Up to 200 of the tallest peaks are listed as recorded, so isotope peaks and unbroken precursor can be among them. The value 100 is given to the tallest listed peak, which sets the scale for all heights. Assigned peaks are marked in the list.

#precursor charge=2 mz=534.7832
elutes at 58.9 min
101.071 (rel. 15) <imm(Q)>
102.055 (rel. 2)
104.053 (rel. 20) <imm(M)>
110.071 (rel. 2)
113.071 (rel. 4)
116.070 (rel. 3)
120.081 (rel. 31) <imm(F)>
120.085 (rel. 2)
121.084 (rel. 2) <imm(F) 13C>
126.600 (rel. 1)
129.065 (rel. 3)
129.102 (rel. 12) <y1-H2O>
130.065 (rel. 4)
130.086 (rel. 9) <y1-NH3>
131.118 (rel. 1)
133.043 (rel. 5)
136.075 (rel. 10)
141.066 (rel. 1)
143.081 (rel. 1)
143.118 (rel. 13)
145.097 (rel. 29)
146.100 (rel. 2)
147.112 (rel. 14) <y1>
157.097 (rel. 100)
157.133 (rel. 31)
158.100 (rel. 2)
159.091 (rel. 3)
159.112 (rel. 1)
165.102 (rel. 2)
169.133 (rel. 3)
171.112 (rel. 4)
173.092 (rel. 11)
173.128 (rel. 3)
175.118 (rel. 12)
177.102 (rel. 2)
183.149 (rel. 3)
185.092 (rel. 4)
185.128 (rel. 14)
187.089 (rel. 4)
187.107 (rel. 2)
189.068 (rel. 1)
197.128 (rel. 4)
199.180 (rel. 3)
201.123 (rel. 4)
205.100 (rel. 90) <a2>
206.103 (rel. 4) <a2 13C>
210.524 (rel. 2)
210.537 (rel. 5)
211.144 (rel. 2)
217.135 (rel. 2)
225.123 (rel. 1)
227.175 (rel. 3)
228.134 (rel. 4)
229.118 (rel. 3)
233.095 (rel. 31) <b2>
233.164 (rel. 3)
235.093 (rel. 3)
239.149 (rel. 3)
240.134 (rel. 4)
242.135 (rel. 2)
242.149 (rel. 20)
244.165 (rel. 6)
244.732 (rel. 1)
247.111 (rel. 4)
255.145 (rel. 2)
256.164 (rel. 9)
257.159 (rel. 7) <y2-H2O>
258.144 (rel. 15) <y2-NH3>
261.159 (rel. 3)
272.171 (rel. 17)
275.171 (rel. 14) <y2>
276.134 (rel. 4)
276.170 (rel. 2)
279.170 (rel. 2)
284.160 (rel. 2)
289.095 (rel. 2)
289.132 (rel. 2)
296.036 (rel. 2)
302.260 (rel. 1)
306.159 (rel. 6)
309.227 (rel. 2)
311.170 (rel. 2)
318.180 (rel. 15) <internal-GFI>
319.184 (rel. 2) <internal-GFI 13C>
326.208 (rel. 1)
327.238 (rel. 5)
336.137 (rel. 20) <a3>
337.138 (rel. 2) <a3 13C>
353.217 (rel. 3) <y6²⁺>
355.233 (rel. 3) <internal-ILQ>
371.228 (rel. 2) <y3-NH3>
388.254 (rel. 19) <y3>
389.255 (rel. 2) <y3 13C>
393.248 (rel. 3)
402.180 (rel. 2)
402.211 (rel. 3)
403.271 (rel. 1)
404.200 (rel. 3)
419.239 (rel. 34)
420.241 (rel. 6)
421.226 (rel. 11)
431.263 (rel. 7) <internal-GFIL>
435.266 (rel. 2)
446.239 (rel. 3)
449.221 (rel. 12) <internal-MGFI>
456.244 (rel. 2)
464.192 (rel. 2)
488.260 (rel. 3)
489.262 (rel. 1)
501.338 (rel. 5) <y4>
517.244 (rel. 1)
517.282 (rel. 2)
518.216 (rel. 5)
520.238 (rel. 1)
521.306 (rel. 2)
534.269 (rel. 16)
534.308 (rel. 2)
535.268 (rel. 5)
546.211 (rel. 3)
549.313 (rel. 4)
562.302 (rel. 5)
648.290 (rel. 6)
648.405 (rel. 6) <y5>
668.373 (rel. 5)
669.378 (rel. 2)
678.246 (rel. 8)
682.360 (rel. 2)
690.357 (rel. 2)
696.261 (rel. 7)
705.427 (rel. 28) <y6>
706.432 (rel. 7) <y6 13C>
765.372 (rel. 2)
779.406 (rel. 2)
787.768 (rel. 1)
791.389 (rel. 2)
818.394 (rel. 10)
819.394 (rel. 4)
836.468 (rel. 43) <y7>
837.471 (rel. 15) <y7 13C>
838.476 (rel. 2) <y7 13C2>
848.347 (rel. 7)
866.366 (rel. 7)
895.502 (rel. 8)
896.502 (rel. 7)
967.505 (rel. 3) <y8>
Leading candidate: TMMGFILQK 0.99
Modified residues: none
Monoisotopic mass: 1067.5508 Da
Mass error: +1.0 ppm
Share of listed intensity explained: 42%
Cleavages seen: 8 of 8
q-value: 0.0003

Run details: Source species: Actinia fragacea. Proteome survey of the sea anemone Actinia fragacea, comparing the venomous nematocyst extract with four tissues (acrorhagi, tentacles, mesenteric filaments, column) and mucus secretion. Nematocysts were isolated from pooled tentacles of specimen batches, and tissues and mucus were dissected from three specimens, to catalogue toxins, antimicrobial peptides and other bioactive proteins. Sample details: material: nematocysts; extract: SDT buffer protein extract, trypsin digest. Peptides were generated by digestion with trypsin. Data were collected on Q Exactive HF.